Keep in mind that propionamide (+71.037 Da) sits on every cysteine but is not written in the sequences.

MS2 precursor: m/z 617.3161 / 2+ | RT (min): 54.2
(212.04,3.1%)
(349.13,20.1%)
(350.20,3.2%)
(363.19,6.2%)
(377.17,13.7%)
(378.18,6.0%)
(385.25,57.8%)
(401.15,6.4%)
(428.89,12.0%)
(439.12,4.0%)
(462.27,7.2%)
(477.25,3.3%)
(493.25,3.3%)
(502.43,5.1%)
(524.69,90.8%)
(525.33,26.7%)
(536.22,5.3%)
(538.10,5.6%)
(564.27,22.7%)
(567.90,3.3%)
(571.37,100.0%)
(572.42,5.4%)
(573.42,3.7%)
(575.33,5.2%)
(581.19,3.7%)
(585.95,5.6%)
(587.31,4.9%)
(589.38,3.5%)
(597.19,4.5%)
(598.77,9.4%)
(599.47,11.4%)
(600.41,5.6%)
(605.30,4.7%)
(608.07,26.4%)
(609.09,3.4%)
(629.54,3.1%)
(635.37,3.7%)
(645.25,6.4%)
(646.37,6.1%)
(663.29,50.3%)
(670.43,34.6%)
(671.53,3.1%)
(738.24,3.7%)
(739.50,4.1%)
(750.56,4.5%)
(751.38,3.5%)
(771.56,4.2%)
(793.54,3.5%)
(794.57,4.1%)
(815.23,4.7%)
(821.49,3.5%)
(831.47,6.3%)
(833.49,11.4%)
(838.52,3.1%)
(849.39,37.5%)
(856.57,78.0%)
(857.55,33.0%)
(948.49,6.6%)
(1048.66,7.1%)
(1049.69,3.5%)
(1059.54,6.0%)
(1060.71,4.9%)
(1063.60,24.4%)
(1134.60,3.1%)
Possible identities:
1. VADDYVWPIR - almost certain, 99%
Matched intensity: 48% | Cleavages seen: 8 of 9 | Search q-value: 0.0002 | Measured neutral mass: 1232.618 Da | Order not fixed by the main ion series: P8-I9
Peaks accounted for: 385.25 y3, 401.15 b4, 536.22 a5, 564.27 b5, 567.90 y9++, 571.37 y4, 572.42 y4 13C, 608.07 parent-H2O++, 645.25 b6-H2O, 663.29 b6, 670.43 y5, 671.53 y5 13C, 831.47 b7-H2O, 833.49 y6, 849.39 b7, 948.49 y7, 1059.54 b9, 1060.71 b9 13C, 1063.60 y8, 1134.60 y9

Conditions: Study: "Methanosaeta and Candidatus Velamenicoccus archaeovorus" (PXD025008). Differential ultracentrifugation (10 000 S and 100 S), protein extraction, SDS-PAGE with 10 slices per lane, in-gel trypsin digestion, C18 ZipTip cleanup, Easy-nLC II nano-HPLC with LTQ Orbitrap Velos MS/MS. Recorded for this sample: run type: fraction series; organism: Methanosaeta and Candidatus Velamenicoccus archaeovorus (enrichment culture); material: cells; medium: methanogenic medium with limonene as carbon source; extract: 10 000 S pellet (10kS cells); fraction: gel slice 02. Cleavage enzyme: trypsin. Recorded with CID fragmentation (instrument: LTQ Orbitrap Velos). Expect fragment mass errors of up to 0.5 m/z.